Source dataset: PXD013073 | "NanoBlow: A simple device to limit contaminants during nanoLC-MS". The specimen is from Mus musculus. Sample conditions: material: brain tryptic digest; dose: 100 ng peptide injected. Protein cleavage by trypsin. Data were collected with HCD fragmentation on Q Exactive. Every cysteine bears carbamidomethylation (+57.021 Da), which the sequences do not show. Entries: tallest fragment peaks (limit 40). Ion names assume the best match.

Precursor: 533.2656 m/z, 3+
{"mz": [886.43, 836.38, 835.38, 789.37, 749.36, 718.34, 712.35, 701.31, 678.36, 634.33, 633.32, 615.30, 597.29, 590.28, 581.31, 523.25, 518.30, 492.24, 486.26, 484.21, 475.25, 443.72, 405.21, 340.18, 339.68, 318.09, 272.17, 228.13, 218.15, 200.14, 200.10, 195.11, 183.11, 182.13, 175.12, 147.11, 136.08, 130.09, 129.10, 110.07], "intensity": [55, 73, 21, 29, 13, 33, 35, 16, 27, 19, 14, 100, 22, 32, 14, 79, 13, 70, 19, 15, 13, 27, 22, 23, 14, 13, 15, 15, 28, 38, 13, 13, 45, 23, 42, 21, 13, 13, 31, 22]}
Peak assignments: 129.10 y1-H2O; 130.09 y1-NH3; 147.11 y1; 195.11 int PP; 200.10 int AQ; 200.14 y2-H2O; 218.15 y2; 405.21 b7^2+; 443.72 y8^2+; 475.25 y4; 486.26 b4; 492.24 y9^2+; 590.28 y5; 597.29 b5-H2O; 615.30 b5; 701.31 y6-NH3; 712.35 b6; 718.34 y6; 789.37 y7; 886.43 y8
Ranked matches:
1) KEDLEPPAQDQEAK [99%]
Modified residues: none
Elemental formula: C67H108N18O27
Monoisotopic mass: 1596.7631 Da
Mass error: +7.4 ppm
Matched intensity: 55%
Bond coverage: 9 of 13
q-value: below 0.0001
Protein match: Gamma-synuclein (Sncg, Q9Z0F7)
Protein positions: 97-110
Taxon: Mus musculus
Measured neutral mass: 1596.775 Da
Order not shown by the fragments: K1-L4, Q11-E12